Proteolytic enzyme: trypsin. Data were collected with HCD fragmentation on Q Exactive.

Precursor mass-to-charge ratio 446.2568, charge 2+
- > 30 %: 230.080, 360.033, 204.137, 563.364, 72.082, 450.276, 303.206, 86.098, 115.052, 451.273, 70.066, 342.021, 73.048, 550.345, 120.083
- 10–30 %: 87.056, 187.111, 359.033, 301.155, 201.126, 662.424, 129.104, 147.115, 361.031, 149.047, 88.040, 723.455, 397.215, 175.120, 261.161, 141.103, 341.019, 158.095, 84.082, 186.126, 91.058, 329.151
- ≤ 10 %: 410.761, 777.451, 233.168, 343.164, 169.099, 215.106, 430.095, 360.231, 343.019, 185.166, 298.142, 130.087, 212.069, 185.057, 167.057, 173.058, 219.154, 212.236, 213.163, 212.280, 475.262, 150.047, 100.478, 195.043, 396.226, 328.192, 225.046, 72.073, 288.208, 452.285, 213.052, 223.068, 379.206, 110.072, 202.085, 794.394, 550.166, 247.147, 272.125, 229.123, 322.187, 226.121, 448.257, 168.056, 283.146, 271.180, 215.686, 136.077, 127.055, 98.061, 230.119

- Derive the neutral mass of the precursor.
  890.499 Da, where the mass equals 2 times (m/z − 1.00728).

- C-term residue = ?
  K, lysine.

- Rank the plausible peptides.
  GGDVLFVGK
Posterior probability: 0.99
Other contenders: none in contention

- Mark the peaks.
  72.082 imm(V) | 84.082 imm(K-NH3) | 86.098 imm(L/I) | 87.056 a2 | 88.040 imm(D) | 115.052 b2 | 120.083 imm(F) | 129.104 y1-H2O | 130.087 y1-NH3 | 147.115 y1 | 173.058 GD internal | 185.166 VL-CO internal | 186.126 y2-H2O | 187.111 y2-NH3 | 202.085 a3 | 204.137 y2 | 212.069 b3-H2O | 213.163 VL internal | 215.106 DV internal | 219.154 FV-CO internal | 230.080 b3 | 233.168 LF-CO internal | 247.147 FV internal | 261.161 LF internal | 301.155 a4 | 303.206 y3 | 328.192 DVL internal | 329.151 b4 | 360.231 VLF internal | 450.276 y4 | 475.262 DVLF internal | 563.364 y5 | 662.424 y6 | 777.451 y7

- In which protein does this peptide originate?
  5'-3' exoribonuclease 2 (XRN2, Q9H0D6), residues 680 to 688.

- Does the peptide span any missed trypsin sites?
  No.

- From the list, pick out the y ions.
  y1, y2, y3, y4, y5, y6 and y7.

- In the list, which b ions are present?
  b2, b3 and b4.